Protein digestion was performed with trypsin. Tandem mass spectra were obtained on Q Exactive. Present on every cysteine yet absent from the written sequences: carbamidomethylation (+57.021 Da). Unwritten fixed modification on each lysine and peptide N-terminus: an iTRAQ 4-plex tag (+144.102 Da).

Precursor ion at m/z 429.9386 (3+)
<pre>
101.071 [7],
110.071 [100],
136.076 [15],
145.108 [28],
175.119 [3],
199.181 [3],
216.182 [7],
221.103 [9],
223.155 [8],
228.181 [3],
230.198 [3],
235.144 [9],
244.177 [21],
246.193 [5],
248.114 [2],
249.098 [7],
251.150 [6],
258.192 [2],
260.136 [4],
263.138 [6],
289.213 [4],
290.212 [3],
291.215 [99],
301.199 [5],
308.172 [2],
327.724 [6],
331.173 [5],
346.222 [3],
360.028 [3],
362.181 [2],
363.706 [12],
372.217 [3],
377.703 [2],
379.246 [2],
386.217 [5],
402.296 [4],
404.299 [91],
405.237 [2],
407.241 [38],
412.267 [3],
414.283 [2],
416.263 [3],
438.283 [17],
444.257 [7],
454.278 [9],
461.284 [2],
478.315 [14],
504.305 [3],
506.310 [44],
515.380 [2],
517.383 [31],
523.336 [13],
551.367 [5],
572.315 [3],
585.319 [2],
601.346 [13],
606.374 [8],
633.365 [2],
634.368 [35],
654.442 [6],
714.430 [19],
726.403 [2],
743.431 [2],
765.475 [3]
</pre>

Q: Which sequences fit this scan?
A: {"VYVQHLLK": "99%"}

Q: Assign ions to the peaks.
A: 110.071 [H immonium], 291.215 [y1], 404.299 [y2], 506.310 [b3], 407.241 [b2], 634.368 [b4], 517.383 [y3], 145.108 [tag ion], 244.177 [b1], 136.076 [Y immonium], 478.315 [a3], 235.144 [YV-CO internal], 223.155 [HL-CO internal], 606.374 [a4], 216.182 [a1], 101.071 [Q immonium], 327.724 [y4++], 251.150 [HL internal], 654.442 [y4], 263.138 [YV internal], 386.217 [b5++], 765.475 [y5-NH3], 377.703 [b5-NH3++], 379.246 [a2]